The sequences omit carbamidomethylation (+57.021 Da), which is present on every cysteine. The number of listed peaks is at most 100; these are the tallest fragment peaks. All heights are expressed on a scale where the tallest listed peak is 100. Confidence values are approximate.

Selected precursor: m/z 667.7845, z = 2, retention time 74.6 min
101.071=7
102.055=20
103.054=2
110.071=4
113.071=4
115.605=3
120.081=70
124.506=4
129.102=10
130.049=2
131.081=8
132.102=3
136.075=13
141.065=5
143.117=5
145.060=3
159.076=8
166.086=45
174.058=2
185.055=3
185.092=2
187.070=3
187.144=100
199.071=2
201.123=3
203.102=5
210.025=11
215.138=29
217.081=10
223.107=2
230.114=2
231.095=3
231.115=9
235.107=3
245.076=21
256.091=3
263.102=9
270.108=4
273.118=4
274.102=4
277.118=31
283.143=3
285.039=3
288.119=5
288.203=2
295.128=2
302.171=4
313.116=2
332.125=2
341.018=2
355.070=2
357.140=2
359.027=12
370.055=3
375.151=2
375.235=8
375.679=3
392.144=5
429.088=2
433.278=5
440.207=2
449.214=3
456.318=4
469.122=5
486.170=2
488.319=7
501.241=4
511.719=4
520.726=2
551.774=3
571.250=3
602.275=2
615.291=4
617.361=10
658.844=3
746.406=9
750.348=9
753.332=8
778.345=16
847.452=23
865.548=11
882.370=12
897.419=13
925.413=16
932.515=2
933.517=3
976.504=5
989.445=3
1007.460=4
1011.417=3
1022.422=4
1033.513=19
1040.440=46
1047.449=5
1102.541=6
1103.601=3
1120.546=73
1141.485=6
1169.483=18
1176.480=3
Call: GTEGRGGYFDEF
Certainty: 99%
Other candidates: none
Chemical formula: C59H79N15O21
Monoisotopic mass: 1333.5575 Da
Precursor mass error: -2.3 ppm
Share of listed intensity explained: 39%
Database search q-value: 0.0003
Source protein: Glucose-6-phosphate 1-dehydrogenase (G6PD, P11413)
Taxon: Homo sapiens
Precursor neutral mass: 1333.554 Da
Order not shown by the fragments: G1-T2, G4-R5, G6-Y8
Peak annotations: 102.055 is E immonium | 120.081 is F immonium | 131.081 is a2 | 136.075 is Y immonium | 141.065 is b2-H2O | 159.076 is b2 | 166.086 is y1 | 270.108 is b3-H2O | 277.118 is y2-H2O | 288.119 is b3 | 295.128 is y2 | 392.144 is y3-H2O | 501.241 is b5 | 511.719 is b10-H2O²⁺ | 520.726 is b10²⁺ | 750.348 is a8 | 778.345 is b8 | 897.419 is a9 | 925.413 is b9 | 1022.422 is b10-H2O | 1040.440 is b10 | 1047.449 is y9 | 1141.485 is a11 | 1169.483 is b11
Probable second peptide in the scan: TLSGETEELSRL/2 at m/z 667.84, with 132.102 is y1 | 215.138 is b2 | 288.203 is y2 | 302.171 is b3 | 375.235 is y3 | 488.319 is y4 | 617.361 is y5 | 746.406 is y6 | 847.452 is y7 | 1033.513 is y9 | 1120.546 is y10

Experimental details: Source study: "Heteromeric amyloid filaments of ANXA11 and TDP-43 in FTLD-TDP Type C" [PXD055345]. Taxon: Homo sapiens. Experimental condition: material: prefrontal cortex, sarkosyl-insoluble filament extract; clinical group: FTLD-TDP type C; extract: sarkosyl-insoluble, chymotrypsin digest; fraction: 1. Digest: chymotrypsin. Fragment spectra were generated by HCD and measured on Q Exactive Plus.